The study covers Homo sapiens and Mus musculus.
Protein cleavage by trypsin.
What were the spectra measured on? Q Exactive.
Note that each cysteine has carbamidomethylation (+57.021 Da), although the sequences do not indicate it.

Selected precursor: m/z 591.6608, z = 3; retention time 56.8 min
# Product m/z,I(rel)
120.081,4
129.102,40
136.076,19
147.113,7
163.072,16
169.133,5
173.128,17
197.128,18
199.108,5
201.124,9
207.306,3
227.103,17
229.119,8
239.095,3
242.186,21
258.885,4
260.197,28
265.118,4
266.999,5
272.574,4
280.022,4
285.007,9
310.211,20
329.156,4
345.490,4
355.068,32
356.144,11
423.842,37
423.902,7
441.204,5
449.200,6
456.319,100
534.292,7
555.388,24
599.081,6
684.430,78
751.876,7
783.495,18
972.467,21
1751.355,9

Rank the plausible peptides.
LKYEPEETVEVPVLK
Match confidence: 99%
Not ruled out: none

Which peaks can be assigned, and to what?
y1 +K	147.113
y2 +L	260.197
y4 +PV	456.319
y5 +V	555.388
y6 +E	684.430
y7 +V	783.495
b2 +LK	242.186
b4 +YE	534.292
y1-H2O	129.102
b8-H2O	972.467
internal VP-CO	169.133
internal TV-CO	173.128
internal VP	197.128
internal EP-CO	199.108
internal TV	201.124
internal EP	227.103
internal VE	229.119
internal PVL	310.211
internal EPE	356.144
immonium Y	136.076

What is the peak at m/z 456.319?
m/z 456.319 is labelled y4, which refers to the last 4 residues (PVLK), charge 1+.

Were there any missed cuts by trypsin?
1; cleavage was missed after K2.